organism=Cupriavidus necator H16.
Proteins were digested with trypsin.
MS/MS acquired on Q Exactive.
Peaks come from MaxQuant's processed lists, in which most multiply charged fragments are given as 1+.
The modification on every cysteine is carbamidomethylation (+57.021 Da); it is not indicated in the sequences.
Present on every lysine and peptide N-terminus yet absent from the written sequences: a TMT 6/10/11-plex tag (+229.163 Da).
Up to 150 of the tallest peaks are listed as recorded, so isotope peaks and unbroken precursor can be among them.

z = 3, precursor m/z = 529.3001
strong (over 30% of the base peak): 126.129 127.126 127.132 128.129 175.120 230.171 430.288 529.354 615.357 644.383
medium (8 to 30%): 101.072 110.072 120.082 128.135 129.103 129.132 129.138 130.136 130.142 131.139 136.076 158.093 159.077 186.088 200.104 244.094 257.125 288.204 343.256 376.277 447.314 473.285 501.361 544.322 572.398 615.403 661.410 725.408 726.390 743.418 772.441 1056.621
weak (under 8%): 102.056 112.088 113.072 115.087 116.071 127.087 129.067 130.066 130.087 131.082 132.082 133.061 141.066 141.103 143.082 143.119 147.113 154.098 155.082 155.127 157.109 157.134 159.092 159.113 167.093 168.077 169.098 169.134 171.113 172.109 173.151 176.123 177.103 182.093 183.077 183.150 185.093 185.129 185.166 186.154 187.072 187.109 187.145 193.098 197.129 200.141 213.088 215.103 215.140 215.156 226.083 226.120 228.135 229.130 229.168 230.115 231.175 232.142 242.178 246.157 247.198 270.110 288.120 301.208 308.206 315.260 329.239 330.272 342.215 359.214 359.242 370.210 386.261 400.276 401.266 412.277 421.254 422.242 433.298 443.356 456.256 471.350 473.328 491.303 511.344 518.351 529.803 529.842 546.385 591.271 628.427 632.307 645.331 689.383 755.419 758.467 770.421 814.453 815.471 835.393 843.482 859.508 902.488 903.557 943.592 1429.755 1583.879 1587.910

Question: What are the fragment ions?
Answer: 175.120 [y1]; 246.157 [y2]; 359.242 [y3]; 473.285 [y4]; 544.322 [y5]; 615.357 [y6]; 743.418 [y7]; 814.453 [y8]; 343.256 [b1]; 430.288 [b2]; 644.383 [b4]; 772.441 [b5]; 843.482 [b6]; 157.109 [y1-H2O]; 158.093 [y1-NH3]; 229.130 [y2-NH3]; 342.215 [y3-NH3]; 456.256 [y4-NH3]; 726.390 [y7-NH3]; 412.277 [b2-H2O]; 511.344 [b3-H2O]; 755.419 [b5-NH3]; 315.260 [a1]; 501.361 [a3]; 115.087 [int AA-CO]; 143.082 [int AA]; 157.134 [int IA-CO]; 159.113 [int SV-CO]; 169.098 [int SV-H2O]; 172.109 [int QA-CO]; 185.129 [int IA]; 186.088 [int AN]; 187.109 [int SV]; 200.104 [int QA]; 200.141 [int NI-CO]; 215.103 [int VD]; 228.135 [int NI]; 244.094 [int DQ]; 257.125 [int AAN]; 370.210 [int AANI]; 101.072 [immonium Q]; 112.088 [immonium R-NH3]; 230.171 [whole tag]; 126.129 [reporter ion]; 127.126 [reporter ion]; 127.132 [reporter ion]; 128.129 [reporter ion]; 128.135 [reporter ion]; 129.132 [reporter ion]; 129.138 [reporter ion]; 130.136 [reporter ion]; 130.142 [reporter ion]; 131.139 [reporter ion]; 176.123 [y1 iso1]; 231.175 [whole tag iso1]

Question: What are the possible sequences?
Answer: LSVDQAQAANIAR 0.99

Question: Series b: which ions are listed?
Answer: b1, b2, b4, b5 and b6.